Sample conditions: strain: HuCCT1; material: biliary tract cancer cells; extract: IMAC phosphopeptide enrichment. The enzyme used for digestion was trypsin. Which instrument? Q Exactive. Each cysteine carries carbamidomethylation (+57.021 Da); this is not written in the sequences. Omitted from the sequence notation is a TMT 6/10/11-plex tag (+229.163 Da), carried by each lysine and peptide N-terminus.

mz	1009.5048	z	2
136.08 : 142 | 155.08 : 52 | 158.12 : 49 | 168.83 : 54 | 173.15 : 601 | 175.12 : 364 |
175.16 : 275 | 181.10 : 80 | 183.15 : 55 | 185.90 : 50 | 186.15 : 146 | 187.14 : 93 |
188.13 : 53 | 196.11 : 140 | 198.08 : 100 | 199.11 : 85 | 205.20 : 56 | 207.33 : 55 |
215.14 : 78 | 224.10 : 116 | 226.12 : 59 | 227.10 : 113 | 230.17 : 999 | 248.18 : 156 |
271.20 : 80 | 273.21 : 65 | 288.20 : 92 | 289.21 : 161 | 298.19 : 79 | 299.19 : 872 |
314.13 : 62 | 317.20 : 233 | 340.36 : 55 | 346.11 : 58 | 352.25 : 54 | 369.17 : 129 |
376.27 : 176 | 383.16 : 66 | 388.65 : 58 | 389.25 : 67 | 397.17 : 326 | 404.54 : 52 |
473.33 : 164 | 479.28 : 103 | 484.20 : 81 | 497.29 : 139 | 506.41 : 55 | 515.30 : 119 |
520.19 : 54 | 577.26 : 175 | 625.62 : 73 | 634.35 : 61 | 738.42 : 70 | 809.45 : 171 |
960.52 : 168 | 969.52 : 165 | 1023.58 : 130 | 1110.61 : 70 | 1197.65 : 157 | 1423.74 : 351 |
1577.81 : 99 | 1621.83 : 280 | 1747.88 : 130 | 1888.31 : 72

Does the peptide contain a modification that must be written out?
Yes, it bears phosphorylation on S1.

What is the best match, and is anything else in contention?
S[+79.9663]PTPESSTIASYVTLR, probability 99%

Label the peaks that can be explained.
136.08  immonium Y
175.12  y1
230.17  intact tag
288.20  y2
314.13  internal-PES
369.17  a1
389.25  y3
397.17  b1
497.29  b3-98
577.26  b3-18
634.35  y5-17
738.42  y6
809.45  y7
960.52  precursor-98(2+)
1023.58  y9
1110.61  y10
1197.65  y11
1423.74  y13
1621.83  y15